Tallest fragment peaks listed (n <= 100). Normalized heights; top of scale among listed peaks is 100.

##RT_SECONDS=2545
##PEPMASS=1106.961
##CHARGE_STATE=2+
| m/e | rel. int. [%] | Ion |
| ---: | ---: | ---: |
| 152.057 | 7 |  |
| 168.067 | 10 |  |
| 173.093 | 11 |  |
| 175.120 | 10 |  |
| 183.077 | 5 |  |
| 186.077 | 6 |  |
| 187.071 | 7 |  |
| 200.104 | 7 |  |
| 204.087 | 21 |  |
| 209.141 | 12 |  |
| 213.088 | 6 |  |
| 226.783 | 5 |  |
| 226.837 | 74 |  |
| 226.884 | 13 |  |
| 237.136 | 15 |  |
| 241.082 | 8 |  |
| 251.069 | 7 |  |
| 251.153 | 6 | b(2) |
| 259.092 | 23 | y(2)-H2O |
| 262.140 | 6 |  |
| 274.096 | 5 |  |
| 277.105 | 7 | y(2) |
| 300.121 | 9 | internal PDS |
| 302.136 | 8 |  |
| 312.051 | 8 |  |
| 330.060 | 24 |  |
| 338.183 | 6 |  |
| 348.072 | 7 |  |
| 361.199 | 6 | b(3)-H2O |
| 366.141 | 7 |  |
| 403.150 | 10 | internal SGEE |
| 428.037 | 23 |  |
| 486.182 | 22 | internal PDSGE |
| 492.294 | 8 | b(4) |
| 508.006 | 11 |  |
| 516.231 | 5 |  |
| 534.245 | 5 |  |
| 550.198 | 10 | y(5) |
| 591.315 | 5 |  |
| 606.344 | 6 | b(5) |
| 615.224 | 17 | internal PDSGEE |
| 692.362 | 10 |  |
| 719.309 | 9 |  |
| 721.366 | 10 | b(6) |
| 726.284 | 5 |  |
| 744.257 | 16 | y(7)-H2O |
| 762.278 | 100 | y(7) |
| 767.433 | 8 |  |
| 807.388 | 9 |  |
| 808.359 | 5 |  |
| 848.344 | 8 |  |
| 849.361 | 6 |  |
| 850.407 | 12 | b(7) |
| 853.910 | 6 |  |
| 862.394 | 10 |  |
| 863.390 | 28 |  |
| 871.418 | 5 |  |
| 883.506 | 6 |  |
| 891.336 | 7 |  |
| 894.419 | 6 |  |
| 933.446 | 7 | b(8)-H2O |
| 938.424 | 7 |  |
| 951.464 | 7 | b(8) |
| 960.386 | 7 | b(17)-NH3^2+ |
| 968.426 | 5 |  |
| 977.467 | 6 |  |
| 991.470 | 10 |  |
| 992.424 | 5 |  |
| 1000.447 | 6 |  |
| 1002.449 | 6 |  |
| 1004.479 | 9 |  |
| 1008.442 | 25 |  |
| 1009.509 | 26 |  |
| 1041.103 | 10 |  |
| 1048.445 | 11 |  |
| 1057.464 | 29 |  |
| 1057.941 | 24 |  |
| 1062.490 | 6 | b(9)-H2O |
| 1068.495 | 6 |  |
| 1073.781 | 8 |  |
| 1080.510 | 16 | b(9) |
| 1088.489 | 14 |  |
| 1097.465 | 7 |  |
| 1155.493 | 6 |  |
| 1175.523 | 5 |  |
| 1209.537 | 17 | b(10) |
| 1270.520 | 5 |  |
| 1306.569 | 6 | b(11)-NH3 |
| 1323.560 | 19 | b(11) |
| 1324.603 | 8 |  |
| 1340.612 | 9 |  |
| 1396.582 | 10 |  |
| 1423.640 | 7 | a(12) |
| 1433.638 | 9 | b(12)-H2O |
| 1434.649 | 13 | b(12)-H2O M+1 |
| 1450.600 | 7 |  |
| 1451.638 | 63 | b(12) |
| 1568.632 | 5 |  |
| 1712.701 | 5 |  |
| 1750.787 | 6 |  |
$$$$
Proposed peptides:
#1 HLQLNDETEENQPDSGEEE (99%)
PTMs: none
Elemental formula: C88H133N25O42
Bonds covered: 12 of 18
From protein: Chromosome partition protein MukE (mukE, Q8XDG1)
Residues: 207-225
Taxon: Escherichia coli
Cleavage: one end was not made by the enzyme
Order not shown by the fragments: H1-L2, Q3-L4, P13-D14, S15-E17

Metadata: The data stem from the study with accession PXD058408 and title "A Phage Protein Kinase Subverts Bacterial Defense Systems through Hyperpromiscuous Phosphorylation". Species of origin: Escherichia coli. Conditions of this sample: material: cells. Proteolysis was carried out with trypsin. The fragmentation method was HCD.